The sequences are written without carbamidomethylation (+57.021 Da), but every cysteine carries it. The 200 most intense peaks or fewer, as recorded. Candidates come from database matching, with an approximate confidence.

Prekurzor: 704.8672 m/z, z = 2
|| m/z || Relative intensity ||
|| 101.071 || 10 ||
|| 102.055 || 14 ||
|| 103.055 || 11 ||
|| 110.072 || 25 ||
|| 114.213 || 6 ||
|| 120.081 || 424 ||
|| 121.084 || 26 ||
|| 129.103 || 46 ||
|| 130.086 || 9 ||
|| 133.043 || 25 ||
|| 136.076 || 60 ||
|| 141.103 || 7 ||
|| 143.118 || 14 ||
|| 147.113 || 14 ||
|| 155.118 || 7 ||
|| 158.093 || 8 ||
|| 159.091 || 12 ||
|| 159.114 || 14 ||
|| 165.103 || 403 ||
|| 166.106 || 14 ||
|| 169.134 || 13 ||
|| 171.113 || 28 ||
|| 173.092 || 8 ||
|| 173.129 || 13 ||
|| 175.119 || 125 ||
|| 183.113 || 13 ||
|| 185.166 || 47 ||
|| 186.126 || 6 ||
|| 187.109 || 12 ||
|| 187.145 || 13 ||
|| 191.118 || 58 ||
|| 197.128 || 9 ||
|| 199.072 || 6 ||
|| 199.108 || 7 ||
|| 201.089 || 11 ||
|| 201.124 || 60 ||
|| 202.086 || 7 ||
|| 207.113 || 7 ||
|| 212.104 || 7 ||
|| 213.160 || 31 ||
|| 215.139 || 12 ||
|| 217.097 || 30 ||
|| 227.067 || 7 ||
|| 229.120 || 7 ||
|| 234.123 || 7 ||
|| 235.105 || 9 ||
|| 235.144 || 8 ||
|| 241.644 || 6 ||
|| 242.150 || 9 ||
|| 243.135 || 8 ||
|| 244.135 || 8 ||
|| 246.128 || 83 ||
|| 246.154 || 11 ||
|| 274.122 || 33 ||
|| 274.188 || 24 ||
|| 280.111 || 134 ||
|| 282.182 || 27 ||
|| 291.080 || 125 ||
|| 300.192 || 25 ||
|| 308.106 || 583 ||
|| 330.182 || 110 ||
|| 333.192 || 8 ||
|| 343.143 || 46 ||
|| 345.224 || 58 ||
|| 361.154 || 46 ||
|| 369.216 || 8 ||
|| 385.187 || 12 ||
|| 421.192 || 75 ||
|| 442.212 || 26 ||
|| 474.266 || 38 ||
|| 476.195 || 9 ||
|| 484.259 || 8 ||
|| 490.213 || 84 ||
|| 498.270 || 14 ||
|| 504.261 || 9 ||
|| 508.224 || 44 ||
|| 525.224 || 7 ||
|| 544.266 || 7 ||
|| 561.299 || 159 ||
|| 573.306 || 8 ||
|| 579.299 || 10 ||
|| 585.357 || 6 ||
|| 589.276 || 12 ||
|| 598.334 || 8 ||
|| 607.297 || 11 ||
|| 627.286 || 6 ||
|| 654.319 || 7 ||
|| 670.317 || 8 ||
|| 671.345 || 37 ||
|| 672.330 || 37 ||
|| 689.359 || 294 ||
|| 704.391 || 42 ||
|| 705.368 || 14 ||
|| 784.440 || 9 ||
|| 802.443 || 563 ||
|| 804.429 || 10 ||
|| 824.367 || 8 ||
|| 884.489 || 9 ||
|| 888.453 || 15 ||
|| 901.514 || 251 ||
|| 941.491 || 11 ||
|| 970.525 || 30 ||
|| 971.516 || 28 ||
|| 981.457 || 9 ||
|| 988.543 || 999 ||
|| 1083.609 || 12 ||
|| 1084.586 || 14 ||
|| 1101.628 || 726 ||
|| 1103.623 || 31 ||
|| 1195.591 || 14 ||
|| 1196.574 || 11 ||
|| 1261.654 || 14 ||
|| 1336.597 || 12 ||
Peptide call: FCISVLQSEAVR
How sure: 99%
Chemical formula: C61H101N17O19S
Theoretical neutral mass: 1407.7180 Da
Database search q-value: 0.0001
Neutral mass: 1407.720 Da
Assignments: 101.07 [Imm-Q]; 102.06 [Imm-E]; 120.08 [Imm-F]; 121.08 [Imm-F M+1]; 133.04 [Imm-C(cam)]; 143.12 [AV-CO internal]; 158.09 [y1-NH3]; 159.11 [SV-CO internal]; 171.11 [AV internal]; 173.09 [EA-CO internal]; 173.13 [IS-CO internal]; 175.12 [y1]; 183.11 [IS-H2O internal]; 185.17 [VL-CO internal]; 187.11 [SV internal]; 201.09 [EA internal]; 201.12 [IS internal]; 213.16 [VL internal]; 242.15 [LQ internal]; 246.13 [CI-CO internal]; 274.12 [CI internal]; 274.19 [y2]; 280.11 [a2]; 282.18 [ISV-H2O internal]; 300.19 [ISV internal]; 308.11 [b2]; 343.14 [CIS-H2O internal]; 345.22 [y3]; 361.15 [CIS internal]; 421.19 [b3]; 474.27 [y4]; 490.21 [b4-H2O]; 508.22 [b4]; 561.30 [y5]; 579.30 [a5]; 589.28 [b5-H2O]; 607.30 [b5]; 671.35 [y6-H2O]; 672.33 [y6-NH3]; 689.36 [y6]; 802.44 [y7]; 884.49 [y8-NH3]; 901.51 [y8]; 970.53 [y9-H2O]; 971.52 [y9-NH3]; 988.54 [y9]; 1083.61 [y10-H2O]; 1101.63 [y10]; 1261.65 [y11]

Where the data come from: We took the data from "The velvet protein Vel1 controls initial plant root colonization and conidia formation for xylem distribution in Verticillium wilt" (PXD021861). The biological source of the sample is Verticillium dahliae JR2. Mycelium grown 72 h in potato dextrose medium; lysate GFP-Trap pull-down, glycine elution, chloroform-methanol precipitation, RapiGest, trypsin digestion, StageTip cleanup; nanoLC on PepMap C18 50 cm column, Q Exactive HF, HCD, label-free quantification. Sample conditions: strain: JR2; material: mycelium; medium: potato dextrose medium; time: 72 h growth; extract: GFP-Trap affinity pull-down. Proteins were subjected to digestion with trypsin. Data acquired on Q Exactive HF. Processing: isotope clusters collapsed and converted to charge 1; other peaks left as measured.